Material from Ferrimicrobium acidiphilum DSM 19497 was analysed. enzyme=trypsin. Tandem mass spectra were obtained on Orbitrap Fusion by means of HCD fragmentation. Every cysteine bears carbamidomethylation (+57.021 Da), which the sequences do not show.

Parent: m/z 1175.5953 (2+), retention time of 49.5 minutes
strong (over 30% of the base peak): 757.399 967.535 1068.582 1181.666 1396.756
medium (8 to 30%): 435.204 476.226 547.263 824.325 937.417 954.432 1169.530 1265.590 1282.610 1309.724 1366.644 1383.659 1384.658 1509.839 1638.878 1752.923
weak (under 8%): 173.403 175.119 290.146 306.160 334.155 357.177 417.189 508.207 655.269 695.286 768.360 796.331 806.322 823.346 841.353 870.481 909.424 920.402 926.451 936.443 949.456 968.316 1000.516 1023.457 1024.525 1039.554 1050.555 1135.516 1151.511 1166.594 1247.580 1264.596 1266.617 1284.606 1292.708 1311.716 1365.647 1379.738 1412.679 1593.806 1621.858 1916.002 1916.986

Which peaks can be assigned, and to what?
175.119 -> y1, 290.146 -> y2, 306.160 -> a2, 334.155 -> b2, 357.177 -> internal NEL, 417.189 -> b3-H2O, 435.204 -> b3, 476.226 -> y3, 508.207 -> internal TYNE, 547.263 -> y4, 695.286 -> b5-NH3, 757.399 -> y6, 823.346 -> b6-H2O, 824.325 -> b6-NH3, 841.353 -> b6, 870.481 -> y7, 937.417 -> b7-NH3, 954.432 -> b7, 967.535 -> y8, 1000.516 -> y17-NH3²⁺, 1023.457 -> b8-H2O, 1068.582 -> y9, 1151.511 -> b9-H2O, 1166.594 -> precursor-H2O²⁺, 1169.530 -> b9, 1181.666 -> y10, 1264.596 -> b10-H2O, 1265.590 -> b10-NH3, 1282.610 -> b10, 1292.708 -> y11-NH3, 1309.724 -> y11, 1365.647 -> b11-H2O, 1366.644 -> b11-NH3, 1379.738 -> y12-NH3, 1383.659 -> b11, 1384.658 -> b11+i, 1396.756 -> y12, 1509.839 -> y13, 1593.806 -> b13, 1621.858 -> y14-NH3, 1638.878 -> y14, 1752.923 -> y15, 1916.002 -> y16

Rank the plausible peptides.
WFTYNELSQITPLPIAWDR (prob. 99%)

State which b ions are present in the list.
b2, b3, b6, b7, b9, b10, b11 and b13.

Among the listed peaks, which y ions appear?
y1, y2, y3, y4, y6, y7, y8, y9, y10, y11, y12, y13, y14, y15 and y16.

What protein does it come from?
Periplasmic oligopeptide-binding protein (oppA, A0A0D8FXN5), residues 196 to 214 (not unique: other genes encoding it, 1).